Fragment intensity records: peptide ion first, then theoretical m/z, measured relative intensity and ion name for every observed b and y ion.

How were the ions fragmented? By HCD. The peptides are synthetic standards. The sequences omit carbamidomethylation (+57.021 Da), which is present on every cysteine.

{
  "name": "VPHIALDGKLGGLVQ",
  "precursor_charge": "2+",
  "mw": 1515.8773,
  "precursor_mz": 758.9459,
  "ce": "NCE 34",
  "mz": [147.0764, 197.1284, 246.1448, 334.1874, 359.2289, 416.2504, 447.2714, 466.2716, 473.2718, 500.2953, 518.3085, 522.8137, 579.8351, 586.3559, 631.3926, 636.3771, 660.8853, 685.9114, 709.4117, 714.4509, 746.4196, 771.4723, 803.4410, 886.4993, 931.5359, 999.5833, 1044.6200, 1070.6205, 1158.6630, 1183.7045, 1271.7471, 1320.7634],
  "rel_int": [480, 150, 350, 999, 10, 20, 290, 20, 40, 20, 180, 20, 50, 60, 80, 90, 210, 30, 100, 40, 80, 190, 40, 150, 50, 130, 20, 400, 20, 170, 50, 100],
  "ann": ["y1", "b2", "y2", "b3", "y3", "y4", "b4", "b9++", "y5", "y10++", "b5", "b10++", "b12++", "y6", "b6", "b13++", "y13++", "b14++", "y14++", "y7", "b7", "y8", "b8", "y9", "b9", "y10", "b10", "y11", "b12", "y12", "b13", "y13"]
}

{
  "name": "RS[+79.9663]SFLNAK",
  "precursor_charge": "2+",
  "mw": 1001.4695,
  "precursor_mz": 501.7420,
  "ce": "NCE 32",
  "mz": [147.1128, 218.1499, 324.1068, 332.1928, 428.6893, 445.2769, 558.2072, 592.3453, 671.2913, 679.3774, 785.3342, 856.3713],
  "rel_int": [999, 899, 240, 370, 50, 100, 490, 50, 689, 110, 719, 250],
  "ann": ["y1", "y2", "b2", "y3", "b7++", "y4", "b4", "y5", "b5", "y6", "b6", "b7"]
}

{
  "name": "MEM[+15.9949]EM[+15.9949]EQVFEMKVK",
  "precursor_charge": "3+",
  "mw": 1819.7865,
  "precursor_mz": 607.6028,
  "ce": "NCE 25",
  "mz": [147.1128, 246.1812, 261.0904, 374.2762, 391.2175, 408.1258, 440.7517, 505.3167, 537.1683, 634.3593, 642.8199, 684.2037, 707.3412, 780.8589, 781.4277, 813.2463, 837.8477, 845.3802, 880.4961, 941.3049, 1008.5547, 1040.3733],
  "rel_int": [300, 90, 549, 100, 350, 160, 130, 240, 140, 340, 80, 200, 310, 959, 999, 150, 70, 619, 430, 300, 60, 120],
  "ann": ["y1", "y2", "b2", "y3", "y6++", "b3", "y7++", "y4", "b4", "y5", "y10++", "b5", "y11++", "y12++", "y6", "b6", "b13++", "y13++", "y7", "b7", "y8", "b8"]
}

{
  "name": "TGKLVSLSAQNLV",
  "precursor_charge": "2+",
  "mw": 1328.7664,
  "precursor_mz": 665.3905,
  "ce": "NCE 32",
  "mz": [118.0863, 159.0764, 231.1703, 287.1714, 345.2133, 393.7396, 400.2554, 429.2582, 473.2718, 493.2875, 499.3239, 544.3090, 550.3090, 586.3559, 606.8510, 631.3409, 699.4399, 744.4250, 786.4720, 831.4570, 857.5091, 985.5677, 1099.6106, 1212.6947],
  "rel_int": [70, 120, 350, 300, 70, 60, 480, 70, 50, 200, 999, 20, 330, 230, 170, 30, 400, 30, 220, 20, 180, 260, 370, 20],
  "ann": ["y1", "b2", "y2", "b3", "y3", "b8++", "b4", "b9++", "y4", "b10++", "b5", "y5", "b11++", "b6", "b12++", "y6", "b7", "y7", "b8", "y8", "b9", "b10", "b11", "b12"]
}

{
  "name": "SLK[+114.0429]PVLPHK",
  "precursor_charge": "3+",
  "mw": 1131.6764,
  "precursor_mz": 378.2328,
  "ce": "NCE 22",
  "mz": [147.1128, 191.1159, 201.1234, 222.1343, 247.6579, 270.6606, 284.1717, 320.1949, 345.7185, 376.7369, 381.2245, 443.2613, 466.7874, 494.3085, 523.3295, 540.3140, 593.3770, 639.3824, 690.4297, 752.4665],
  "rel_int": [50, 120, 220, 210, 30, 20, 130, 40, 519, 30, 999, 320, 749, 230, 50, 20, 90, 380, 430, 30],
  "ann": ["y1", "y3++", "b2", "b3++", "y4++", "b4++", "y2", "b5++", "y6++", "b6++", "y3", "b3", "y7++", "y4", "y8++", "b4", "y5", "b5", "y6", "b6"]
}

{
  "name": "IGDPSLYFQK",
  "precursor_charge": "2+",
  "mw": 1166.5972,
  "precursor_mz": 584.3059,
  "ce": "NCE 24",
  "mz": [147.1128, 171.1128, 275.1714, 286.1397, 383.1925, 422.2398, 441.7396, 470.2245, 499.2531, 527.7639, 583.3086, 585.3031, 698.3872, 746.3719, 785.4192, 882.4720, 893.4404, 997.4989, 1021.4989, 1054.5204],
  "rel_int": [200, 220, 50, 629, 20, 130, 839, 30, 300, 10, 80, 190, 70, 50, 150, 999, 30, 260, 40, 609],
  "ann": ["y1", "b2", "y2", "b3", "b4", "y3", "y7++", "b5", "y8++", "y9++", "b6", "y4", "y5", "b7", "y6", "y7", "b8", "y8", "b9", "y9"]
}

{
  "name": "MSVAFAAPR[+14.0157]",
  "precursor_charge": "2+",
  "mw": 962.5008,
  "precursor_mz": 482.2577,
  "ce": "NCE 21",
  "mz": [219.0798, 286.1874, 288.1686, 318.1482, 323.6872, 357.2245, 373.2214, 389.1853, 416.7374, 428.2616, 536.2537, 575.3300, 607.2908, 646.3671, 745.4355, 832.4676],
  "rel_int": [280, 120, 70, 320, 30, 290, 160, 330, 40, 629, 60, 999, 30, 939, 320, 260],
  "ann": ["b2", "y2", "y5++", "b3", "y6++", "y3", "y7++", "b4", "y8++", "y4", "b5", "y5", "b6", "y6", "y7", "y8"]
}

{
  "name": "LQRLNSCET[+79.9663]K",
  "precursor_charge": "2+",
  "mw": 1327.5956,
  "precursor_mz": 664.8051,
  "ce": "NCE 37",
  "mz": [147.1128, 242.1499, 356.7086, 398.2510, 511.3351, 625.3780, 712.4100, 872.4407, 1001.4833],
  "rel_int": [480, 260, 150, 350, 120, 410, 430, 569, 999],
  "ann": ["y1", "b2", "b6++", "b3", "b4", "b5", "b6", "b7", "b8"]
}

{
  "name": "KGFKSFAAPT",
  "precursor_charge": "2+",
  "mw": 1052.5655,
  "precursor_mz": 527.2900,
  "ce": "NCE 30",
  "mz": [120.0655, 217.1183, 288.1554, 333.1921, 419.2345, 461.2871, 467.7609, 695.3875, 766.4246, 837.4617, 925.4778],
  "rel_int": [30, 999, 60, 10, 30, 40, 130, 20, 70, 639, 30],
  "ann": ["y1", "y2", "y3", "b3", "b8++", "b4", "b9++", "b6", "b7", "b8", "y9"]
}